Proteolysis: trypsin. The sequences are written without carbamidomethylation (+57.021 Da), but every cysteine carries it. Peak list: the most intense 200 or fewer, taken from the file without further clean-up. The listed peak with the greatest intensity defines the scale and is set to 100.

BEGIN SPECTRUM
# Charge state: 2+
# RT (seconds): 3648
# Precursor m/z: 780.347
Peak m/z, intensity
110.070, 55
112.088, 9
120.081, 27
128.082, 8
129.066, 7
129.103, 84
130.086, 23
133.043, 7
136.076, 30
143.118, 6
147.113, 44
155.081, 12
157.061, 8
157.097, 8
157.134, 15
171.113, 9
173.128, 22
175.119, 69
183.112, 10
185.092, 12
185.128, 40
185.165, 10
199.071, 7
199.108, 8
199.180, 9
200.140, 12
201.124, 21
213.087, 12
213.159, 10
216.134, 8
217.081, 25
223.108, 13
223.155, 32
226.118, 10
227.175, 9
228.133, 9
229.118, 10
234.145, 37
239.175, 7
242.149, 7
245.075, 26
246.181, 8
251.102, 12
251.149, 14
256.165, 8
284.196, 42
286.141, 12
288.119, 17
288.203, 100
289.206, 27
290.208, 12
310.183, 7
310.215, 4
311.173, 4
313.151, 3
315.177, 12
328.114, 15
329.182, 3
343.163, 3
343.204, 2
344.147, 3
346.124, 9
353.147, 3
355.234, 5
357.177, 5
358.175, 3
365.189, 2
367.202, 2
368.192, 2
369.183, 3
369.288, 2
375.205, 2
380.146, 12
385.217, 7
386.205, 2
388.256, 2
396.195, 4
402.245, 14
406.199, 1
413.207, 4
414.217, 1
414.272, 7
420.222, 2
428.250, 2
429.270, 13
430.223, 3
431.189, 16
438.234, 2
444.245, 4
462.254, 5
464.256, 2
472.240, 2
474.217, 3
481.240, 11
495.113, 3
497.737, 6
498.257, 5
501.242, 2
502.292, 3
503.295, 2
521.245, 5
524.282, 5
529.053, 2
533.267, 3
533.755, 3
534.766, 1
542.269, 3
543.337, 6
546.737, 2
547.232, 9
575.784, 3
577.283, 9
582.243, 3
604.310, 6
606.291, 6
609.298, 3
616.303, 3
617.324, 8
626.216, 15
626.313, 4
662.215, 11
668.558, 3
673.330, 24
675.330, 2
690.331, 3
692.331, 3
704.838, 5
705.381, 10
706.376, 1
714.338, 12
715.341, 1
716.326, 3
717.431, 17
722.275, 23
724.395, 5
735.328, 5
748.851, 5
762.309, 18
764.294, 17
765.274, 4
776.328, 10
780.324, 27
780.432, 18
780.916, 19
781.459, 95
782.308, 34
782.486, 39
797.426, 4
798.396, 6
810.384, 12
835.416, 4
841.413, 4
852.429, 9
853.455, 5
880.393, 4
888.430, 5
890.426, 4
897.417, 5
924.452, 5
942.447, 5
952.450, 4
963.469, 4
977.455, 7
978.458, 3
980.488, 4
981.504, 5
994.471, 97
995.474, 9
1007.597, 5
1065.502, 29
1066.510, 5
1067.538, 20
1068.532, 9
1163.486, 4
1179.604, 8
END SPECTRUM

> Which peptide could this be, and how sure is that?
DETM(+15.99)SQFKDEVSK (0.99)

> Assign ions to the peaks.
129.103: y1-H2O | 147.113: y1 | 234.145: y2 | 120.081: imm(F) | 245.075: b2 | 217.081: a2 | 130.086: y1-NH3 | 1067.538: y9 | 328.114: b3-H2O | 705.381: y6 | 346.124: b3 | 577.283: y5 | 216.134: y2-H2O | 462.254: y4 | 1163.486: b10-CH4SO | 963.469: y8-NH3 | 835.416: y7-NH3 | 444.245: y4-H2O